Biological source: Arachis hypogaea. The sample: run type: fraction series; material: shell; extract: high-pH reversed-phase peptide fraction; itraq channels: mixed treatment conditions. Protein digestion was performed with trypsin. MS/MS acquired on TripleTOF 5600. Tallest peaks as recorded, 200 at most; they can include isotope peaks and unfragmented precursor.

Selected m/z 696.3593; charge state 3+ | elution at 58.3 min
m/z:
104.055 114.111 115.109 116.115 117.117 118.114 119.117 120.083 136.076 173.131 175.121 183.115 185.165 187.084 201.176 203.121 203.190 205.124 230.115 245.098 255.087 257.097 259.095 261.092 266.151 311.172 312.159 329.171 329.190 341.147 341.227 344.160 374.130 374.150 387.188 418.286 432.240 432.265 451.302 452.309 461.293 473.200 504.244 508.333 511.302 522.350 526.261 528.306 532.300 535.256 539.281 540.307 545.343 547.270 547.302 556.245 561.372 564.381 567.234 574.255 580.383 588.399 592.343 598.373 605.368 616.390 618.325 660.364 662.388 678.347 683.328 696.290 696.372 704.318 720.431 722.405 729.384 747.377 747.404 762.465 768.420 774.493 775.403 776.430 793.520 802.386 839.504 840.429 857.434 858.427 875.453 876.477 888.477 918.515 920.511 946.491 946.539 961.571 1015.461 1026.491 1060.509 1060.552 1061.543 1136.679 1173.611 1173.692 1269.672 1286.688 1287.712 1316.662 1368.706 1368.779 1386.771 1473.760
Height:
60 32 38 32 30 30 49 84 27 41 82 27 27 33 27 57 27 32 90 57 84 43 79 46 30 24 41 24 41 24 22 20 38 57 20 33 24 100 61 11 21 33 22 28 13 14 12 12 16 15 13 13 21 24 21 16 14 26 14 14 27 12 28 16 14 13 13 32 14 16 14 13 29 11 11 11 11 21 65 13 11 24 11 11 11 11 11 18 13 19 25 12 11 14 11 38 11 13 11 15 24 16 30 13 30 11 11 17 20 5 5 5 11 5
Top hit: (+42.01)-AMEVTQVLLNAQSIDGTVR [98%]
PTMs: acetylation on the N-terminus
Elemental formula: C88H151N25O31S
Calculated monoisotopic mass: 2086.0729 Da
Matched intensity: 27%
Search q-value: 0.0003
Stretches of unproven order: A1-M2, Q6-V7, I14-V18
Fragment ions: 175.12 is y1; 747.40 is y7; 104.06 is immonium M; 245.10 is b2; 119.12 is tag reporter; 946.49 is y9; 115.11 is tag reporter; 374.13 is b3; 473.20 is b4; 114.11 is tag reporter; 116.12 is tag reporter; 660.36 is y6; 1173.61 is y11; 117.12 is tag reporter; 118.11 is tag reporter; 875.45 is y8; 387.19 is internal IDGT; 858.43 is y8-NH3; 1286.69 is y12; 556.25 is b5-H2O; 1060.55 is y10; 574.26 is b5; 857.43 is y8-H2O; 1269.67 is y12-NH3; 729.38 is y7-H2O